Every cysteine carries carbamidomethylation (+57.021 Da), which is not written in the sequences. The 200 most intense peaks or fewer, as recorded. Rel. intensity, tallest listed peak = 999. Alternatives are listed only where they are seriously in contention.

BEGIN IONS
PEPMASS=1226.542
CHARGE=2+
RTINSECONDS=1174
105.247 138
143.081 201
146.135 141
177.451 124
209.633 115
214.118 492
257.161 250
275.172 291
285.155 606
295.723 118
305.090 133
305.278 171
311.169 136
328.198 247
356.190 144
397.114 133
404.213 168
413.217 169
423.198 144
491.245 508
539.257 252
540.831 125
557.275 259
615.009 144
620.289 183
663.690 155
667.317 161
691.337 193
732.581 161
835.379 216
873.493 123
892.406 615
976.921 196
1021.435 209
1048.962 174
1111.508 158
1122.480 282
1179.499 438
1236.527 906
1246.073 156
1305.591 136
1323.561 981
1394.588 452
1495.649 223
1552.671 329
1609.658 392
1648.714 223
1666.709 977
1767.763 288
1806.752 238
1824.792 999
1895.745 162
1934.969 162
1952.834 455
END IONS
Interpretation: AAAAAGSGAGTGGGTASGGTEGGSAESEGAK, 99%
Formula: C94H154N32O45 | Matched intensity: 80% | Cleavages seen: 25 of 30 | Precursor neutral mass: 2451.069 Da | Stretches of unproven order: G23-S24, G29-K31
Ion assignments: y_22 at 1824.792 | y_15 at 1323.561 | y_20 at 1666.709 | y_14 at 1236.527 | y_10 at 892.406 | b_4 at 285.155 | y_5 at 491.245 | b_3 at 214.118 | y_24 at 1952.834 | y_16 at 1394.588 | y_13 at 1179.499 | y_18 at 1552.671 | y_3 at 275.172 | y_21 at 1767.763 | y_12 at 1122.480 | b_8 at 557.275 | b_8-H2O at 539.257 | y_3-H2O at 257.161 | a_5 at 328.198 | y_22-H2O at 1806.752 | y_20-H2O at 1648.714 | y_17 at 1495.649 | y_9 at 835.379 | y_11 at 1021.435 | b_2 at 143.081 | y_24++ at 976.921 | y_7 at 691.337 | y_6 at 620.289 | y_26++ at 1048.962 | b_6 at 413.217 | y_4 at 404.213 | b_10-H2O at 667.317 | b_16-H2O at 1111.508 | b_5 at 356.190

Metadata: The sample material stems from Homo sapiens. The data were collected using HCD fragmentation.